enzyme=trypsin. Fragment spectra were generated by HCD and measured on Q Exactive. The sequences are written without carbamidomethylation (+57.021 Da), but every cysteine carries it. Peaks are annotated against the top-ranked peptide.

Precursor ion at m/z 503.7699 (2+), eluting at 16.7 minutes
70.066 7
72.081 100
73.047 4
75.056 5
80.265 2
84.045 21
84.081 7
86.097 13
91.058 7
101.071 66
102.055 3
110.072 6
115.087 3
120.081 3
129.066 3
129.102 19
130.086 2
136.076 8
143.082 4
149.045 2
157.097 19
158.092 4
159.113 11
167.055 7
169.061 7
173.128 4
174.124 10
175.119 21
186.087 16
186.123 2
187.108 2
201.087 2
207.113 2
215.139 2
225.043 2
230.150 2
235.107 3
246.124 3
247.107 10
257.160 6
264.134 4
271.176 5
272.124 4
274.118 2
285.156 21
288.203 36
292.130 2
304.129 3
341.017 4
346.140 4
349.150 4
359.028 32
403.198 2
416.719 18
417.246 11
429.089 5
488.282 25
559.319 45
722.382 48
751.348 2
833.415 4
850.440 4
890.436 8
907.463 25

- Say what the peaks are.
  72.08 imm. V; 101.07 imm. Q; 722.38 y6; 559.32 y5; 288.20 y2; 907.46 y8; 488.28 y4; 285.16 b3; 175.12 y1; 84.05 imm. E-H2O; 129.10 a2; 157.10 b2; 416.72 y7-H2O++; 186.09 int GQ; 86.10 imm. L/I; 417.25 y3; 136.08 imm. Y; 890.44 y8-NH3; 257.16 a3; 271.18 y2-NH3; 850.44 y7; 833.42 y7-NH3; 272.12 int AAE; 264.13 int QY-CO; 143.08 int AA; 158.09 y1-NH3; 349.15 int GQY; 115.09 int AA-CO; 102.06 imm. E; 235.11 int YA; 207.11 int YA-CO; 201.09 int AE; 292.13 int QY

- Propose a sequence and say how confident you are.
  VGQYAAEIR
Est. probability: 0.99

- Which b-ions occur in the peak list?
  b2 and b3.

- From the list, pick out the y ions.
  y1, y2, y3, y4, y5, y6, y7 and y8.